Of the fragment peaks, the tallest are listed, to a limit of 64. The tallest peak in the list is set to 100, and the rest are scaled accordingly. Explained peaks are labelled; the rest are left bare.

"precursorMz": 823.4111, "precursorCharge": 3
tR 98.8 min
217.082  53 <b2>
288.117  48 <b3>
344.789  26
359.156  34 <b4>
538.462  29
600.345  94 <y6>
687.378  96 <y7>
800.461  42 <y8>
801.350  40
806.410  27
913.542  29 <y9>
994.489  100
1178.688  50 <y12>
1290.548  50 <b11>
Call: TDAAMWDIDRDPPALLSPGTAVR
Probability correct: 90%
PTMs: none | Chemical formula: C107H170N30O35S | Precursor mass error: -2.1 ppm | Intensity explained: 69% | Bond coverage: 8 of 22 | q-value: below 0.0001 | Precursor neutral mass: 2467.211 Da

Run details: The sample comes from Microbacterium sp. Conditions of this sample: strain: Viu2A. Digestion of the proteins employed trypsin. Data were collected on Q Exactive HF.